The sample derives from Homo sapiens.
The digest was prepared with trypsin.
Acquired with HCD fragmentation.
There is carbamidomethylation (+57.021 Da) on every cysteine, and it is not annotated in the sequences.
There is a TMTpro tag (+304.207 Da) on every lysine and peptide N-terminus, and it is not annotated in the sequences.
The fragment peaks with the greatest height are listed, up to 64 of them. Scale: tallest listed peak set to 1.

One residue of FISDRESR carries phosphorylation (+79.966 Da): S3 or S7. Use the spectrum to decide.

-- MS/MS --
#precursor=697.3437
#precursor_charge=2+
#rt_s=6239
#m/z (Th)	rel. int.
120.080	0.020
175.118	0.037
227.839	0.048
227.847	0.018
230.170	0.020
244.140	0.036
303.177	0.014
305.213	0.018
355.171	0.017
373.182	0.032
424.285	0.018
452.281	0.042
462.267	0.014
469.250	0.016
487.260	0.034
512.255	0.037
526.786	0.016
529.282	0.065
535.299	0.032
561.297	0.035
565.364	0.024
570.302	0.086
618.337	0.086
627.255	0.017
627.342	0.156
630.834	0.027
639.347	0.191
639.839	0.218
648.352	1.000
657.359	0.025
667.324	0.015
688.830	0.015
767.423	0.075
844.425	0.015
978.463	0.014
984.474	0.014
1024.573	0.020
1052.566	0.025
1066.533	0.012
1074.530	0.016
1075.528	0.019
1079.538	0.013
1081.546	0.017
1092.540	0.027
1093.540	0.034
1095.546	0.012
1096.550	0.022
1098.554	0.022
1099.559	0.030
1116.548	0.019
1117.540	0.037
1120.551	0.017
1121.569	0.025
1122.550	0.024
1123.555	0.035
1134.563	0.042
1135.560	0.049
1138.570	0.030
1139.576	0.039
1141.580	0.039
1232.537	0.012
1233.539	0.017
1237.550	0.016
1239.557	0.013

With the modification at S7, the peptide reads FISDRES[Phospho]R. A modification at S7 accounts for y4 at 627.255, b4 at 767.423 and b6 at 1052.566, whereas one at S3 does not.

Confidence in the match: secure
Fragment matches:
175.118	y1
627.255	y4
452.281	b1
565.364	b2
767.423	b4
462.267	b5(2+)
1052.566	b6
526.786	b6(2+)
244.140	y2-H3PO4
373.182	y3-H3PO4
529.282	y4-H3PO4
844.425	y7-H3PO4
561.297	b7-H3PO4(2+)
424.285	a1
1024.573	a6
648.352	precursor-H3PO4(2+)
688.830	precursor-NH3(2+)
120.080	imm. F
305.213	tag ion